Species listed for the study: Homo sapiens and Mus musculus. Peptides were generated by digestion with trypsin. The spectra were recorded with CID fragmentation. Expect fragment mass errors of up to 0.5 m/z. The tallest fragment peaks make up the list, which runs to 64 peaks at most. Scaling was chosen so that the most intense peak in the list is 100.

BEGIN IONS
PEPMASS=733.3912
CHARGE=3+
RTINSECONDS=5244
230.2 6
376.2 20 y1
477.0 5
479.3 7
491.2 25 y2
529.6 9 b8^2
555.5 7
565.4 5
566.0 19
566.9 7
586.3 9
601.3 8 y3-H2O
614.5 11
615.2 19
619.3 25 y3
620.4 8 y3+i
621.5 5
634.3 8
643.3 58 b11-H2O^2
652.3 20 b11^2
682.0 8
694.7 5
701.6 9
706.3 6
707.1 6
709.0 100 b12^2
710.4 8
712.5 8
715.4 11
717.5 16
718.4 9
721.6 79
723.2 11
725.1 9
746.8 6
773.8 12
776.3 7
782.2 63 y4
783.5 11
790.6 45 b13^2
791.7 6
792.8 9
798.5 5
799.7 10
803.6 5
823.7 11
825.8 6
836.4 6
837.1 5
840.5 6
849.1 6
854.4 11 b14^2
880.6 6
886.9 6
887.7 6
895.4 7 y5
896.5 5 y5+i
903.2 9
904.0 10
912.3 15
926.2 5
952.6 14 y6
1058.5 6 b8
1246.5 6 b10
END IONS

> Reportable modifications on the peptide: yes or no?
Yes, this peptide carries a TMT 6/10/11-plex tag on the N-terminus and a TMT 6/10/11-plex tag on K16.

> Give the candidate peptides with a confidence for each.
[TMT6plex]-ESPVSDLTSTGLYQDK[TMT6plex] 0.99

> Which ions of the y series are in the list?
y1, y2, y3, y4, y5 and y6.

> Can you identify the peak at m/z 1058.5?
m/z 1058.5 is labelled b8, which refers to the first 8 residues (ESPVSDLT), charge 1+.

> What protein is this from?
Microtubule-associated protein 1B (Map1b, P14873, Mus musculus), residues 1437 to 1452.